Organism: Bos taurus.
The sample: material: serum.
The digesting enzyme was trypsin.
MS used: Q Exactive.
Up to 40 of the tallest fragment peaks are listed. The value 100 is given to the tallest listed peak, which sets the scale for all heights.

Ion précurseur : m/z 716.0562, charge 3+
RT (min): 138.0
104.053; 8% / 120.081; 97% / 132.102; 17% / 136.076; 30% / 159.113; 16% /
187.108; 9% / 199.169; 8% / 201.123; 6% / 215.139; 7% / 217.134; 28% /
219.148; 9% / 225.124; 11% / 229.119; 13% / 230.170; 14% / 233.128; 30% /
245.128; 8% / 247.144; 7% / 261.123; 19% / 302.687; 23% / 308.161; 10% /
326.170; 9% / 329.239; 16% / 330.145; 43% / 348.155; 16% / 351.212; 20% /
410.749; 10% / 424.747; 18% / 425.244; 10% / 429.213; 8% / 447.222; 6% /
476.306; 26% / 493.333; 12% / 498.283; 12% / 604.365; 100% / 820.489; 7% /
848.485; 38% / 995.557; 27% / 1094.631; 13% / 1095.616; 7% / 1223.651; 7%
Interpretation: [+229.1629]-VFQPFFVELTMPYSVI
Probability: 0.99
Alternatives: nothing close
PTMs: a TMT 6/10/11-plex tag on the N-terminus; Calculated mass: 2145.1423 Da; Cleavages seen: 7 of 15; From protein: Alpha-2-macroglobulin (A2M, Q7SIH1); Organism: Bos taurus; Termini: one end was not made by the enzyme
Ions assigned: {"132.102": "y1", "329.239": "b1", "476.306": "b2", "604.365": "b3", "848.485": "b5", "995.557": "b6", "1094.631": "b7", "820.489": "a5", "159.113": "internal SV-CO", "187.108": "internal SV", "201.123": "internal VE-CO", "215.139": "internal LT", "217.134": "internal PF-CO", "219.148": "internal FV-CO", "229.119": "internal VE", "233.128": "internal PY-CO", "245.128": "internal PF", "247.144": "internal FV", "261.123": "internal PY", "330.145": "internal PYS-H2O", "348.155": "internal PYS", "447.222": "internal PYSV", "104.053": "M immonium", "120.081": "F immonium", "136.076": "Y immonium", "230.170": "whole tag"}